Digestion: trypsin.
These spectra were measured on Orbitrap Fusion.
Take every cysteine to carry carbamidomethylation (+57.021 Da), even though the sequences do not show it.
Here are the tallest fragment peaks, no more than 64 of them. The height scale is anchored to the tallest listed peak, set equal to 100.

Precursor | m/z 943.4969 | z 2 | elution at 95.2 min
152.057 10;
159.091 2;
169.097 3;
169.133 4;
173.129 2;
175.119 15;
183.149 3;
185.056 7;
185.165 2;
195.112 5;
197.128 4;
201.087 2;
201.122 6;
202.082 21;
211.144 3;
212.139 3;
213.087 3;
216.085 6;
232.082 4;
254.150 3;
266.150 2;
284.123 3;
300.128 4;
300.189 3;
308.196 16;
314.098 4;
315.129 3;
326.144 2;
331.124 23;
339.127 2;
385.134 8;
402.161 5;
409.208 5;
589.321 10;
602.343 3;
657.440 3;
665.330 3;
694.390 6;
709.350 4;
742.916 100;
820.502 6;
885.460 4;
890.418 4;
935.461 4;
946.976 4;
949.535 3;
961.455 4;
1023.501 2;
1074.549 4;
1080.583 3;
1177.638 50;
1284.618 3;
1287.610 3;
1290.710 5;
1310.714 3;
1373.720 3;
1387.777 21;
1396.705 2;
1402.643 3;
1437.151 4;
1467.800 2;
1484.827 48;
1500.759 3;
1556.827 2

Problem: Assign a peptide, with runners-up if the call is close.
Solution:
- SNEAPPLPMEYGALIKR - very high, 99%

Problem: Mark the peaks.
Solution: 175.119 -> y1, 657.440 -> y6, 820.502 -> y7, 1080.583 -> y9, 1177.638 -> y10, 589.321 -> y10++, 1290.710 -> y11, 1387.777 -> y12, 694.390 -> y12++, 1484.827 -> y13, 742.916 -> y13++, 202.082 -> b2, 331.124 -> b3, 402.161 -> b4, 709.350 -> b7, 1467.800 -> y13-NH3, 185.056 -> b2-NH3, 314.098 -> b3-NH3, 385.134 -> b4-NH3, 169.097 -> int. AP, 183.149 -> int. PL-CO, 195.112 -> int. PP, 201.087 -> int. EA, 211.144 -> int. PL, 266.150 -> int. APP, 308.196 -> int. PPL, 315.129 -> int. NEA, 665.330 -> int. PPLPME

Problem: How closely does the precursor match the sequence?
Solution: Theoretical m/z 943.4957; mass error +1.3 ppm.

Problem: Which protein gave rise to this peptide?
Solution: Diaminopimelate decarboxylase (lysA, Q5LXB8, Ruegeria pomeroyi), residues 247 to 263.